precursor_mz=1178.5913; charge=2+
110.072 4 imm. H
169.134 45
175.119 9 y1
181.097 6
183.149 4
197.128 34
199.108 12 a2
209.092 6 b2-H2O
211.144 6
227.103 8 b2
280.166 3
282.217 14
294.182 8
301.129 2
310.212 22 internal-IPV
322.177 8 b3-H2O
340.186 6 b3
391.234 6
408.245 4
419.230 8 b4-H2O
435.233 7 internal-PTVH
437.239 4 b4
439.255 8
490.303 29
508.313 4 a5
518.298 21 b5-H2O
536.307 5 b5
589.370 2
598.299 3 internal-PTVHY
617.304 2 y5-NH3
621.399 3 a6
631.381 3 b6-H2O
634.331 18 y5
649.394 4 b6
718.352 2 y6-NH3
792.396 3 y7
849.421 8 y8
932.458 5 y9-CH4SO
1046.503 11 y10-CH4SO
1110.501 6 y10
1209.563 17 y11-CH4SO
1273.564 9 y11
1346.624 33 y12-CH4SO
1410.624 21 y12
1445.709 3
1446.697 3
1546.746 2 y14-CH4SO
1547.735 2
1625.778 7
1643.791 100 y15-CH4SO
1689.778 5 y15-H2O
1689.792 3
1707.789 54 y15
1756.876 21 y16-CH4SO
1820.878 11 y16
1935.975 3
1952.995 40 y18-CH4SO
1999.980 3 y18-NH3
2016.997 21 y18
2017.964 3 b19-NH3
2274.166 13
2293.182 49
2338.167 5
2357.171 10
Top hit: EPIPVLPTVHYNM[+15.9949]GGTPTNFR, 0.99
Monoisotopic mass: 2355.1682 Da; Precursor mass error: -0.0 ppm; Matched intensity: 66%; Cleavages seen: 12 of 20; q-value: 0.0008; Observed mass: 2355.168 Da

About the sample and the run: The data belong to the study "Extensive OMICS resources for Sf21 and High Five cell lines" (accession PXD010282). Species listed for the study: Spodoptera frugiperda and Trichoplusia ni. Sample details: strain: Sf21; material: cells; extract: tryptic peptides, high pH reversed-phase prefractionated; method: MaxQuant Andromeda peak list, HCD FTMS. Proteins were cut into peptides with trypsin. Where isotope peaks gave a fragment's charge, it was converted to its singly charged m/z.